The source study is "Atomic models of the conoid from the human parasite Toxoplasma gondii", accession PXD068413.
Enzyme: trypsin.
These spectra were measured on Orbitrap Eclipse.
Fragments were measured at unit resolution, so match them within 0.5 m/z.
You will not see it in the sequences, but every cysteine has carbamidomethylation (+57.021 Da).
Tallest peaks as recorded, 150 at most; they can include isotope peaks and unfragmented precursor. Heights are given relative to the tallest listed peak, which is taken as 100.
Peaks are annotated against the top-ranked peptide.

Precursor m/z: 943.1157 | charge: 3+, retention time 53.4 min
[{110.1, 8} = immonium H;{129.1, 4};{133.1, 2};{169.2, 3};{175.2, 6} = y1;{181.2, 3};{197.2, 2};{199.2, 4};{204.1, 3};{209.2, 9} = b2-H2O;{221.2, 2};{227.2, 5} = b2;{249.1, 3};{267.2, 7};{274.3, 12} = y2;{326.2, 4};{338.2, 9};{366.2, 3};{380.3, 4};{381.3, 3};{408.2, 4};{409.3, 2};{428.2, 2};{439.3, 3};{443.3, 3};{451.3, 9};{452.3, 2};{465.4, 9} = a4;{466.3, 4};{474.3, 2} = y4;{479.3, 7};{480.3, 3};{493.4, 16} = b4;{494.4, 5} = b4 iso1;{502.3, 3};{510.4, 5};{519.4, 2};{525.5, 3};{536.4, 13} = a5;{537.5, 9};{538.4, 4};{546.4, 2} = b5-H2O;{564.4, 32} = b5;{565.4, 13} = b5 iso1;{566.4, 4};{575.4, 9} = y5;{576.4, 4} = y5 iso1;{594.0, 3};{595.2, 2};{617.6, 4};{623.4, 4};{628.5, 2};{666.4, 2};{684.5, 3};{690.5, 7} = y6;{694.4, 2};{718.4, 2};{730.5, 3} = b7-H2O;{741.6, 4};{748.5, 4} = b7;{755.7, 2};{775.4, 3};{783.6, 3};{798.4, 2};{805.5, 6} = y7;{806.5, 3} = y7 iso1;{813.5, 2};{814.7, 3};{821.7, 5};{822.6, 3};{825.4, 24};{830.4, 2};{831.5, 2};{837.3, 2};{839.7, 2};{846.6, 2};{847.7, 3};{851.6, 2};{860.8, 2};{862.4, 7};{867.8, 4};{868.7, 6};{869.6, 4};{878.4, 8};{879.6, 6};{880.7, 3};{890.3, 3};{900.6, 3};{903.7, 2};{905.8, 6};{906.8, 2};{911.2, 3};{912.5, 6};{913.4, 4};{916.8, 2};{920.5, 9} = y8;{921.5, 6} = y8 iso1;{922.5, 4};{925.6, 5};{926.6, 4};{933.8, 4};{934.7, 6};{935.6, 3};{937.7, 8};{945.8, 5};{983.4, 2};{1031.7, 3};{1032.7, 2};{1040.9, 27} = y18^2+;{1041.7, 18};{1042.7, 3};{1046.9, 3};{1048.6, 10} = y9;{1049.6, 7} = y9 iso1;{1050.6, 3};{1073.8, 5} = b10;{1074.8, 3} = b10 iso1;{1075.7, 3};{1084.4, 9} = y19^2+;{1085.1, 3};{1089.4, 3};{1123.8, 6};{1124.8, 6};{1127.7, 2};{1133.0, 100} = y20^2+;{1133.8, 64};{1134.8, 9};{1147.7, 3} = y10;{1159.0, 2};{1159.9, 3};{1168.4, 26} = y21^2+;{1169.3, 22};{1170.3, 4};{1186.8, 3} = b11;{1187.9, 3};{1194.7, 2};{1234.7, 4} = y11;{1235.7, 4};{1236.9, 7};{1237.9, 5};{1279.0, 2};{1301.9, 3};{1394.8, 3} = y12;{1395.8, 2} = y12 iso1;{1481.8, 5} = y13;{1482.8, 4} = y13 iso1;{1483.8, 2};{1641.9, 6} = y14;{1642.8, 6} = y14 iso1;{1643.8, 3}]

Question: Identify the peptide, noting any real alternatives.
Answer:
  ILEHAPSPVEICSCSVKDDDTAEVR - very strong